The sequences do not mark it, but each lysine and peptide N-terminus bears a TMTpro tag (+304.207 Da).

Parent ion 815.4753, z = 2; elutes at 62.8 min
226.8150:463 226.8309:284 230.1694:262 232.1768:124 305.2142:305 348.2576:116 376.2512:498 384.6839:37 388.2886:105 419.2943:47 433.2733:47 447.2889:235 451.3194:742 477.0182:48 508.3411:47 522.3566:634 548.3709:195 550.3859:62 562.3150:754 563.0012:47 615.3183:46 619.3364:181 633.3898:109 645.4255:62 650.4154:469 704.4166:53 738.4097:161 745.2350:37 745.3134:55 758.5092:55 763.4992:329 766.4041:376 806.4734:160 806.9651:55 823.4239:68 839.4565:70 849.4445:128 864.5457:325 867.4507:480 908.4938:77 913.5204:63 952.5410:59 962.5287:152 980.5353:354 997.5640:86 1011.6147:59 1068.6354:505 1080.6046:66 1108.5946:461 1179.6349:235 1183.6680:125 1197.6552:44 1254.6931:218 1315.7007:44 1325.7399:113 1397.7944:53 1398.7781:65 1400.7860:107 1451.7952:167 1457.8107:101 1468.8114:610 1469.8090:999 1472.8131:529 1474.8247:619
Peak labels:
562.3150 b3+
451.3194 y1+
522.3566 y2+
1068.6354 y7+
376.2512 b1+
867.4507 b6+
650.4154 y3+
1108.5946 b8+
766.4041 b5+
980.5353 b7+
763.4992 y4+
864.5457 y5+
305.2142 tag ion
447.2889 b2+
1179.6349 b9+
1254.6931 y9+
619.3364 b4+
738.4097 a5+
806.4734 parent-H2O++
962.5287 b7-H2O+
849.4445 b6-H2O+
1183.6680 y8+
348.2576 a1+
633.3898 y3-NH3+
839.4565 a6+
1080.6046 a8+
1011.6147 y6+
952.5410 a7+
806.9651 parent-NH3++
419.2943 a2+
Rank 1: AADGFTLQAK
Confidence: very strong, 99%
Modified residues: only the fixed ones
Elemental formula: C61[13C]14H122N14[15N]4O21
Theoretical neutral mass: 1628.9383 Da
Matched intensity: 59%
Cleavages seen: 9 of 9
Protein match: Uncharacterized protein (Bd1580, Q6MMP6)
Residues: 81-90
Taxon: Bdellovibrio bacteriovorus
Residues whose order the peaks leave open: none

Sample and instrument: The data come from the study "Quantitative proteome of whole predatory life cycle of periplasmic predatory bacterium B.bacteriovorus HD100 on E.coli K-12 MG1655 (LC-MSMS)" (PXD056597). Species of origin: Bdellovibrio bacteriovorus HD100. Experimental condition: strain: HD100 and K-12 MG1655; material: cell pellet; genotype: wild type; medium: Ca/HEPES buffer. The proteins were cleaved with trypsin. MS used: Orbitrap Fusion Lumos.